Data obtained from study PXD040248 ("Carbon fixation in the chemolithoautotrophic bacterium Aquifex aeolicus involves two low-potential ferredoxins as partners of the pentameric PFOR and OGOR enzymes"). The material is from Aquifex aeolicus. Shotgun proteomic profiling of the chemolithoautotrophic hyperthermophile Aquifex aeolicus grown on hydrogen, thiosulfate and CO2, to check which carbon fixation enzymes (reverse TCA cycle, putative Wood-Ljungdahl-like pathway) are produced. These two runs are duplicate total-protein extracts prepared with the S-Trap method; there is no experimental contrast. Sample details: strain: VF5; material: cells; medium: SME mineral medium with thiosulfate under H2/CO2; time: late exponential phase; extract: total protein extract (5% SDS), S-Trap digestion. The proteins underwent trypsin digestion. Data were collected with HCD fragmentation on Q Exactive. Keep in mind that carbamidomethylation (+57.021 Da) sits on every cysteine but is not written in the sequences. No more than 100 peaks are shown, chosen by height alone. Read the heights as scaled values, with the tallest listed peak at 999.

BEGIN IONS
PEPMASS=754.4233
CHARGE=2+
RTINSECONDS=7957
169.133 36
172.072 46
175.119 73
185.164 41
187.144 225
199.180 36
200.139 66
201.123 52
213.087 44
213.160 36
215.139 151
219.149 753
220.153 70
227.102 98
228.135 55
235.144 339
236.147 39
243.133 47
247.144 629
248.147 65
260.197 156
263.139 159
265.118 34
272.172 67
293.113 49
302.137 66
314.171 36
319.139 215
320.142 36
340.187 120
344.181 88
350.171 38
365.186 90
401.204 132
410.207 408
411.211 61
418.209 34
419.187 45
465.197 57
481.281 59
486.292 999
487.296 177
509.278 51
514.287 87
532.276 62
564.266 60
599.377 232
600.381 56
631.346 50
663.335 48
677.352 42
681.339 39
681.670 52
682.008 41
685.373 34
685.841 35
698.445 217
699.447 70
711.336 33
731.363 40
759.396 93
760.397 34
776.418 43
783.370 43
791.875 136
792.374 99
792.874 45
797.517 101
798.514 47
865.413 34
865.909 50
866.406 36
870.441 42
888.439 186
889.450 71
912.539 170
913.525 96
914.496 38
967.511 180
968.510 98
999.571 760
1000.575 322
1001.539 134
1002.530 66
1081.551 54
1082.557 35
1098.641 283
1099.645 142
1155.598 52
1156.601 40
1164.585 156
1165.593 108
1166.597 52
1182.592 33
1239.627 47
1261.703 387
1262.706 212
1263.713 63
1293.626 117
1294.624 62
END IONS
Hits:
1) FVYVSDVVLPEIK	firm
PTMs: none
Intensity explained: 65%
Cleavages seen: 9 of 12
Matched peaks: 486.292: y4 | 999.571: y9 | 219.149: a2 | 247.144: b2 | 410.207: b3 | 1261.703: y11 | 235.144: int VY-CO | 1000.575: y9 isotope | 1098.641: y10 | 599.377: y5 | 698.445: y6 | 1262.706: y11 isotope | 487.296: y4 isotope | 912.539: y8 | 263.139: int VY | 260.197: y2 | 215.139: int EI-CO | 1099.645: y10 isotope | 401.204: int VSDV | 340.187: int LPE | 797.517: y7 | 227.102: int PE | 699.447: y6 isotope | 220.153: a2 isotope | 302.137: int VSD | 248.147: b2 isotope | 1263.713: y11 2nd isotope | 411.211: b3 isotope | 481.281: a4 | 465.197: int YVSD | 600.381: y5 isotope | 509.278: b4 | 243.133: int EI | 798.514: y7 isotope | 185.164: int VL-CO | 236.147: int VY-CO isotope | 350.171: int YVS | 213.160: int VL | 314.171: int DVV | 711.336: b6
Probable co-eluting peptide: NGFVLFPDMGTNPANHYLPR (3+), giving 172.072: b2 | 175.119: y1 | 272.172: y2 | 319.139: b3 | 418.209: b4 | 685.373: y5 | 967.511: y8 | 1081.551: y9 | 1239.627: y11